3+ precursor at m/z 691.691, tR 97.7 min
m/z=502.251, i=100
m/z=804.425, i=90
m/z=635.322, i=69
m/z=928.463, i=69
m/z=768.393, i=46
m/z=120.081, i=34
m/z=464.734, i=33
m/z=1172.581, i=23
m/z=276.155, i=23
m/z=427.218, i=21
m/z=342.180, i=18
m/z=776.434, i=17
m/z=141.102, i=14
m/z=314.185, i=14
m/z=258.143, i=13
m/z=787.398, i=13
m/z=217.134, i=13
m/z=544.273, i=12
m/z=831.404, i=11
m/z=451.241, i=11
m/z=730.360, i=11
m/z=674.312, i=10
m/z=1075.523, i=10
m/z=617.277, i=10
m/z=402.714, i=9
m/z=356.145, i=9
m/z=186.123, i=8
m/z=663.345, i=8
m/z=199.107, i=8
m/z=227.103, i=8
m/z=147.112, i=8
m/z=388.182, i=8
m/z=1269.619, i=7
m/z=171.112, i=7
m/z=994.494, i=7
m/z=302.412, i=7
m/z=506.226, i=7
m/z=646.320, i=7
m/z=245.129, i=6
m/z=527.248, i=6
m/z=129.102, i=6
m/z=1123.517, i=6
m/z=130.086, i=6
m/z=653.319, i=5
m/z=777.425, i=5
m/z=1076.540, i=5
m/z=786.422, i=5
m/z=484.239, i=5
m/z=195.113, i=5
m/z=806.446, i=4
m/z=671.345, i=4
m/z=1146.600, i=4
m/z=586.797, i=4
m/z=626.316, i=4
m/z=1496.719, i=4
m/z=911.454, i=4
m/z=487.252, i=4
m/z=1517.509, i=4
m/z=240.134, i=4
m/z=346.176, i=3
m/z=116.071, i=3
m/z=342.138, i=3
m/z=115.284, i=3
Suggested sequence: K(+57.02)SDVGFLPPFPTLDPEEK
Confidence: 70%
Other contenders: (+57.02)-KSDVGFLPPFPTLDPEEK (20%)
The site of the modification is ambiguous.
Protein: Afamin (AFM, P43652)
Location: 130-147
Neutral mass: 2072.051 Da
Peak annotations, assuming the first: 120.081 is immonium F, 129.102 is y1-H2O, 130.086 is y1-NH3, 147.112 is y1, 171.112 is int(PT-CO), 195.113 is int(PP), 199.107 is int(PT), 217.134 is int(PF-CO), 227.103 is int(PE), 245.129 is int(PF), 258.143 is y2-H2O, 276.155 is y2, 342.180 is int(PPF), 346.176 is b6²⁺, 356.145 is int(PEE), 388.182 is b3, 402.714 is b7²⁺, 427.218 is int(PTLD), 451.241 is b8²⁺, 464.734 is y8²⁺, 484.239 is y4-H2O, 487.252 is b4, 502.251 is y4, 527.248 is b5-NH3, 544.273 is b5, 586.797 is y10²⁺, 617.277 is y5, 626.316 is y11-H2O²⁺, 635.322 is y11²⁺, 663.345 is b12-H2O²⁺, 674.312 is b6-NH3, 730.360 is y6, 776.434 is a7, 787.398 is b7-NH3, 804.425 is b7, 831.404 is y7, 928.463 is y8, 1075.523 is y9, 1172.581 is y10, 1269.619 is y11

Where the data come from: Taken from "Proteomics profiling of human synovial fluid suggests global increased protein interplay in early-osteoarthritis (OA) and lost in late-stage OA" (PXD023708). Sample species: Homo sapiens. Sample conditions: material: synovial fluid; clinical group: knee osteoarthritis. The protein sample was treated with trypsin for digestion. Instrument: Q Exactive HF-X (fragmentation by HCD).